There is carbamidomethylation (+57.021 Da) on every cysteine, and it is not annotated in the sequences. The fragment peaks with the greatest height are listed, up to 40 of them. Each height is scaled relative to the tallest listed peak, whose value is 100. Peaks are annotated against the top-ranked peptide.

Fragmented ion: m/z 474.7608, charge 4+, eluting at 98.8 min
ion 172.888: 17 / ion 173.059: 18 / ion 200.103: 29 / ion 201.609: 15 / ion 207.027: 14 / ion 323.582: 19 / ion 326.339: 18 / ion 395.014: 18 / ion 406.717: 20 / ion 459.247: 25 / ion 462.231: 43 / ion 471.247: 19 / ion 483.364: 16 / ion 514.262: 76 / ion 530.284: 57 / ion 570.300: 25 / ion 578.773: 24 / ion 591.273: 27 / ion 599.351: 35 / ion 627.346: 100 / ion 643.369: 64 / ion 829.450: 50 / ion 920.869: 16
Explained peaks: y3 = 459.247, y4 = 530.284, y5 = 643.369, y6 = 829.450, b4 = 514.262, b5 = 627.346, y6-17^2+ = 406.717, a5 = 599.351, int. QA = 200.103
Peptide: DRLELLQAQWLAHRF
Confidence in the match: very likely
Elemental formula: C87H134N26O22
Share of listed intensity explained: 61%
Bonds covered: 6 of 14
Source protein: E3 ubiquitin-protein ligase (LOC113498820, A0A7E5W2M6)
Location: 1890-1904
Organism: Trichoplusia ni
Measured neutral mass: 1895.014 Da

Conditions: Biological source: Trichoplusia ni. Sample conditions: strain: High Five cells; material: purified recombinant human UBR4/KCMF1/CALM1 complex with copurified insect proteins; extract: HisTrap affinity and size-exclusion purification. Protease: Asp-N. Run on Orbitrap Exploris 480, fragmented with HCD.